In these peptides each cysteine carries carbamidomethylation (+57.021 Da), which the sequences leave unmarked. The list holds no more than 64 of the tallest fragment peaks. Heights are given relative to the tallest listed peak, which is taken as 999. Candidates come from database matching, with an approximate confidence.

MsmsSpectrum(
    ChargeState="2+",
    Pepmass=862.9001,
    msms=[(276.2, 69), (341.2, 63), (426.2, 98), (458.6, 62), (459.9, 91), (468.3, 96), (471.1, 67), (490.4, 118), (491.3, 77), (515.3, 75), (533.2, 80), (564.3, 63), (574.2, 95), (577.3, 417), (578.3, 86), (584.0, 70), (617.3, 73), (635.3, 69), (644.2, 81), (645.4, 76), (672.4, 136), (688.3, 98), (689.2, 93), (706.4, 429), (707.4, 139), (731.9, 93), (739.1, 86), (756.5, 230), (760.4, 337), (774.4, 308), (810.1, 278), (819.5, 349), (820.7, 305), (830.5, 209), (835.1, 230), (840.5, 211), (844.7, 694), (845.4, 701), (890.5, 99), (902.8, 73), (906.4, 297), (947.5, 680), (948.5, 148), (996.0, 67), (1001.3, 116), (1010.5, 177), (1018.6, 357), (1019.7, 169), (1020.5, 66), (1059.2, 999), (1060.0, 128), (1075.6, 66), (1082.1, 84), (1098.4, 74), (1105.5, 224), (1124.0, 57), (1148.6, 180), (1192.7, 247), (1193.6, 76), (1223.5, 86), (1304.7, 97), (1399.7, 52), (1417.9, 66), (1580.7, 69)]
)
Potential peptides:
- (+42.01)-ASSSSASSAGALESSLDR (confidence 80%)
- none of these (confidence 20%)
Peak identities: 490.4 -> y4, 515.3 -> b6-H2O, 533.2 -> b6, 577.3 -> y5, 578.3 -> y5 isotope, 706.4 -> y6, 760.4 -> b9-H2O, 819.5 -> y7, 890.5 -> y8, 906.4 -> b11, 947.5 -> y9, 948.5 -> y9 isotope, 1018.6 -> y10, 1019.7 -> y10 isotope, 1105.5 -> y11, 1148.6 -> b13, 1192.7 -> y12, 1193.6 -> y12 isotope, 1304.7 -> b15-H2O

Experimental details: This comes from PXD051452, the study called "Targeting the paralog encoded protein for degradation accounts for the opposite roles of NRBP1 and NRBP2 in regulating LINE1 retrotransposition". The origin of the sample is Homo sapiens. Sample details: strain: MCF-7; material: cells; extract: immunoprecipitate, in-gel trypsin digest. For digestion, trypsin was used. The fragment scans are low resolution (about ±0.5 m/z).